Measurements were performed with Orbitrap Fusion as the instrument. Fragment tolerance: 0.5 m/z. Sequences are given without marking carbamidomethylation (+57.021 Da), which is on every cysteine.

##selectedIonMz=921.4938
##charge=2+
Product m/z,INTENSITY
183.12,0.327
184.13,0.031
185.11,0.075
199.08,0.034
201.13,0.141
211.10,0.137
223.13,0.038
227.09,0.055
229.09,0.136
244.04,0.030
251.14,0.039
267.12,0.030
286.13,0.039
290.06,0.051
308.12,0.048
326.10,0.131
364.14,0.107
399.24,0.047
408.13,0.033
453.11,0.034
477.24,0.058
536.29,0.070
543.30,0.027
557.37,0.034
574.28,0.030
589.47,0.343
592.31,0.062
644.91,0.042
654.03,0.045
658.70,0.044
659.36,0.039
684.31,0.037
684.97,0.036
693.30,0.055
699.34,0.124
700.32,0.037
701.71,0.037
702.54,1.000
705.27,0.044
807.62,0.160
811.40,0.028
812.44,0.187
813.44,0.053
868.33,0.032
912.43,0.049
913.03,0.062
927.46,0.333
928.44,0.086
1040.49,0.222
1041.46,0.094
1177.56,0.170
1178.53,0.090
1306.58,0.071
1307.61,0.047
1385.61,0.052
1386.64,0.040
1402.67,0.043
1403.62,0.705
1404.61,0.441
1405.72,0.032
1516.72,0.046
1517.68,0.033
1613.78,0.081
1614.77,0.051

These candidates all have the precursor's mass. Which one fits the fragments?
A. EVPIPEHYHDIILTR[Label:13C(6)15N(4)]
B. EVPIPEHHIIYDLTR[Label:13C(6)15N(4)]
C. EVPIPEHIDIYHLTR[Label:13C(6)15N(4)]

Choice C (EVPIPEHIDIYHLTR[Label:13C(6)15N(4)]).

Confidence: 99%
Peak labels: 702.54 -> y(11) 2+ | 1403.62 -> y(11) | 1404.61 -> y(11) 13C | 589.47 -> y(9) 2+ | 927.46 -> y(7) | 1040.49 -> y(8) | 812.44 -> y(6) | 1177.56 -> y(9) | 807.62 -> y(13) 2+ | 201.13 -> a(2) | 211.10 -> b(2)-H2O | 229.09 -> b(2) | 326.10 -> b(3) | 699.34 -> y(5) | 1041.46 -> y(8) 13C | 1178.53 -> y(9) 13C | 928.44 -> y(7) 13C | 1613.78 -> y(13) | 185.11 -> y(1) | 693.30 -> y(11)-H2O 2+ | 813.44 -> y(6) 13C | 1385.61 -> y(11)-H2O | 1614.77 -> y(13) 13C | 912.43 -> precursor-H2O 2+ | 308.12 -> b(3)-H2O | 399.24 -> y(3) | 1516.72 -> y(12) | 286.13 -> y(2) | 700.32 -> y(5) 13C | 1517.68 -> y(12) 13C